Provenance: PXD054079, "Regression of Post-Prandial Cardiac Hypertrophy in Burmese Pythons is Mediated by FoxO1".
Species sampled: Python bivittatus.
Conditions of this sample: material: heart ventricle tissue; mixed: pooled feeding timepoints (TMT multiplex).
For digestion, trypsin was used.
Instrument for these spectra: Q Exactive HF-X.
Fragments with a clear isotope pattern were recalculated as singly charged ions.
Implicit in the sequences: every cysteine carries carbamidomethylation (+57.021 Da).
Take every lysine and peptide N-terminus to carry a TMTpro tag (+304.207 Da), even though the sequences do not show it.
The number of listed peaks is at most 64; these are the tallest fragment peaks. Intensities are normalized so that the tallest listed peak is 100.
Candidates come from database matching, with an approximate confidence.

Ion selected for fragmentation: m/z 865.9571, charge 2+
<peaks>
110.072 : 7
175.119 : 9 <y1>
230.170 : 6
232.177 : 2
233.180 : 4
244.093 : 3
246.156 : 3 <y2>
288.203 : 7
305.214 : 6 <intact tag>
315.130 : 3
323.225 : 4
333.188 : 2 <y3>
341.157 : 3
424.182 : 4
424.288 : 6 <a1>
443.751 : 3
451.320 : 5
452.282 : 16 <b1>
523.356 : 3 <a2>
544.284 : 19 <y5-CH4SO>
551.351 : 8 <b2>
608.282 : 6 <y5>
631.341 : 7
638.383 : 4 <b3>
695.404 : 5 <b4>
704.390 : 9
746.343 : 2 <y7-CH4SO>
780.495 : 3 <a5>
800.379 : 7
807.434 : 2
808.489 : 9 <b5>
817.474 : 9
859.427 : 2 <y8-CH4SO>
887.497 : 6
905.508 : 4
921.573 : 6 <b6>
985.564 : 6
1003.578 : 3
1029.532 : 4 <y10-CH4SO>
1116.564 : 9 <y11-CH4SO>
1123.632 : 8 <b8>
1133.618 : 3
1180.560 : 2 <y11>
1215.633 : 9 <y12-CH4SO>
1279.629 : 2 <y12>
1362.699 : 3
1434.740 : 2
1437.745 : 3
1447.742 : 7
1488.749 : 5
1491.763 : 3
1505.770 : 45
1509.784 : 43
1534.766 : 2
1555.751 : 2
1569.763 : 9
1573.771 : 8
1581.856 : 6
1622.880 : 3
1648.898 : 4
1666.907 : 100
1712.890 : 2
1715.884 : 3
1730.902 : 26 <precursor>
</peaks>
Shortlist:
#1 FVSGILSDQM(ox)SAR (prob. 0.99)
PTMs: oxidation on M10 | Chemical formula: C68[13C]7H124N18[15N]2O24S | Bond coverage: 10 of 12 | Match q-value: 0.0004 | Protein: Glucose-6-phosphate exchanger SLC37A4 isoform X1 (SLC37A4, A0A9F5IZ31) | Neutral mass: 1729.900 Da | Residues the ladder does not order: S7-D8, Q9-M10